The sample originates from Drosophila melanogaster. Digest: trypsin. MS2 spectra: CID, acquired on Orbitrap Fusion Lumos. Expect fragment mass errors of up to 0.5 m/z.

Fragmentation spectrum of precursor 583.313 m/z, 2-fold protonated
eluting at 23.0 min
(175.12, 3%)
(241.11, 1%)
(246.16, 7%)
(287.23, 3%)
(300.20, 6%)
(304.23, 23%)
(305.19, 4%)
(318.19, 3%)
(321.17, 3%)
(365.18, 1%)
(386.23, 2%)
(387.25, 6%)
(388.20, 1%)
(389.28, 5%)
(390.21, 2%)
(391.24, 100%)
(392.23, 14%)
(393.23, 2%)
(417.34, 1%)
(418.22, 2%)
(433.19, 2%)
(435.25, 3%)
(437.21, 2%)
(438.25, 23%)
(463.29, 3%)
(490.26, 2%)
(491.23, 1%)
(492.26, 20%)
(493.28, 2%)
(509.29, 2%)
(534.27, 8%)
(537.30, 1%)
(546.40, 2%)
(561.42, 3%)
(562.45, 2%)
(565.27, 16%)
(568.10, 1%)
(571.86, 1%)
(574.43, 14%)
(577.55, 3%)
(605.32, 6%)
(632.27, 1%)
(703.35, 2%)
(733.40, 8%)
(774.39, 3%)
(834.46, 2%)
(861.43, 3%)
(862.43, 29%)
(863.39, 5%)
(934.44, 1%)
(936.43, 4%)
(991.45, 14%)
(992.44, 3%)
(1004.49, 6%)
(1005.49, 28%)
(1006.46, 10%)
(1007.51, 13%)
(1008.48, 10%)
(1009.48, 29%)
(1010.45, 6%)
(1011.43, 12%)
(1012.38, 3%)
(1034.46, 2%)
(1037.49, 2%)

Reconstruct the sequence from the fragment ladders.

The precursor has m/z 583.313 and charge 2+, which gives a neutral mass of 1164.611 Da.

Reading the y ions from the C-terminus, with water plus a proton (19.018) as the start:
y1 175.12: +156.10 = R
y2 304.23: +129.11 = E
y3 433.19: +128.96 = E
y? 703.35: +270.16 = a gap that could be N + R
y? 774.39: +71.04 = A
Spacing between the final y ion and MH+: 391.23 = S with the terminal +304.21

From the N-terminus, the b series, with one proton (1.007) as its origin:
b1 392.23: +391.22 = S with the terminal +304.21
b2 463.29: +71.06 = A
b3 534.27: +70.98 = A
b4 605.32: +71.05 = A
b5 733.40: +128.08 = Q
b6 862.43: +129.03 = E
b7 991.45: +129.02 = E
Remaining mass between the last b ion and MH+ - H2O: 156.16 = R

Matched to [TMTpro]-SAAAQEER, 1164.606 Da calc.

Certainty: 0.99
Marked peaks:
- b(6), 862.43
- y(2), 304.23
- p-H2O^2+, 574.43
- b(7), 991.45
- b(1), 392.23
- b(3), 534.27
- b(5), 733.40
- b(4), 605.32
- b(6) isotope, 863.39
- y(1), 175.12
- y(7), 774.39
- b(2), 463.29
- a(2), 435.25
- b(7) isotope, 992.44
- y(3), 433.19
- y(6), 703.35
- b(1) isotope, 393.23